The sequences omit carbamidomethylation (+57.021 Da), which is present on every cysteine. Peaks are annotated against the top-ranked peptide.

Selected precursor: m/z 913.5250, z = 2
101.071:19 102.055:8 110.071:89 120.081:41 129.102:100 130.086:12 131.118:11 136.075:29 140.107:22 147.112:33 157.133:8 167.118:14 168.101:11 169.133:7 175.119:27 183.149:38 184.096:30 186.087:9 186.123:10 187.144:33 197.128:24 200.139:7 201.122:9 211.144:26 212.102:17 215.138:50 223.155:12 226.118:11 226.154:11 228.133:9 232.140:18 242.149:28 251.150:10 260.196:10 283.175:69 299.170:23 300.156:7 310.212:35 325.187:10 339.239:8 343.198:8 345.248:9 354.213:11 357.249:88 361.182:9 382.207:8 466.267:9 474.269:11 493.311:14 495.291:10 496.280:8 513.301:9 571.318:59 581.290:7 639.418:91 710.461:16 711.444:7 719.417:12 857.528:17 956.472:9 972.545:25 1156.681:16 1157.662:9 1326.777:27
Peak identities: y1 at 147.112; y2 at 260.196; y3 at 357.249; y6 at 639.418; y7 at 710.461; y8 at 857.528; y9 at 972.545; b2 at 215.138; b5 at 513.301; y1-H2O at 129.102; y1-NH3 at 130.086; y3-H2O at 339.239; b2-H2O at 197.128; b3-H2O at 310.212; b5-H2O at 495.291; b5-NH3 at 496.280; a2 at 187.144; internal-APG at 226.118; internal-PGK at 283.175; internal-IQG at 299.170; internal-TIQ-H2O at 325.187; internal-TIQ at 343.198; internal-APGK at 354.213; internal-PGKPL at 493.311; immonium Q at 101.071; immonium F at 120.081
Call: LTIQGLK(succ)DFAPGKPLK (0.99)
Modified residues: succinylation on K7
Elemental formula: C85H140N20O24
Source protein: Aconitate hydratase, mitochondrial (Aco2, Q99KI0)
Residues whose order the peaks leave open: L1-T2, I3-G5, L6-K7, P11-K13

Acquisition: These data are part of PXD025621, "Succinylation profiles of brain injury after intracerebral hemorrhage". Sample: Mus musculus. Experimental condition: strain: C57BL/6; material: brain tissue; treatment: sham (saline injection); time: 3 days after surgery; extract: succinyllysine-enriched peptides. Proteins were subjected to digestion with trypsin. Acquisition details: instrument Q Exactive HF, fragmentation HCD.